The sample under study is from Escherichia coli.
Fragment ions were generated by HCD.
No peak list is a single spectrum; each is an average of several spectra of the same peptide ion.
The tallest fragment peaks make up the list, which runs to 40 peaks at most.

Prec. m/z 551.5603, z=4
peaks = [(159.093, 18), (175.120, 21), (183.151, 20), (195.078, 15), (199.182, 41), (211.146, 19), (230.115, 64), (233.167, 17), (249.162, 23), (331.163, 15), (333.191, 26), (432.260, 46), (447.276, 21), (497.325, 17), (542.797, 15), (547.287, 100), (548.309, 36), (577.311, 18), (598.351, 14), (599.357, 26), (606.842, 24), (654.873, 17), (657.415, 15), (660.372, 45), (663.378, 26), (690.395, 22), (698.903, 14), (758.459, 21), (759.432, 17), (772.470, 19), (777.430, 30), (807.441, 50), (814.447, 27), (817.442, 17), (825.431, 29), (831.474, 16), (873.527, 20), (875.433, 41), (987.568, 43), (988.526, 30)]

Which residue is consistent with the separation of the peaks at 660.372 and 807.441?
Observed difference: 147.069. Matching residue: phenylalanine (F). Residue mass: 147.068.

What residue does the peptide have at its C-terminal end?
Arginine, R.

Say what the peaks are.
y1+ +R (175.120); y3+ +TG (333.191); y4+ +V (432.260); y5+ +D (547.287); y6+ +L (660.372); y7+ +F (807.441); b4+ (497.325); b4++ (249.162); b7+ +TSE (814.447); b11++ (606.842); b13++ +LA (698.903); b12-NH3++ (654.873); b13-NH3++ (690.395)

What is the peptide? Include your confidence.
RLQVTSEKVGNLAFLDVTGR
Reliability: very high, 99%

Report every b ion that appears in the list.
b4, b7, b11 and b13.

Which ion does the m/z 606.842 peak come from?
m/z 606.842, ion b11++, the first 11 residues (RLQVTSEKVGN), charge 2+.

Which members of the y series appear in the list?
y1, y3, y4, y5, y6 and y7.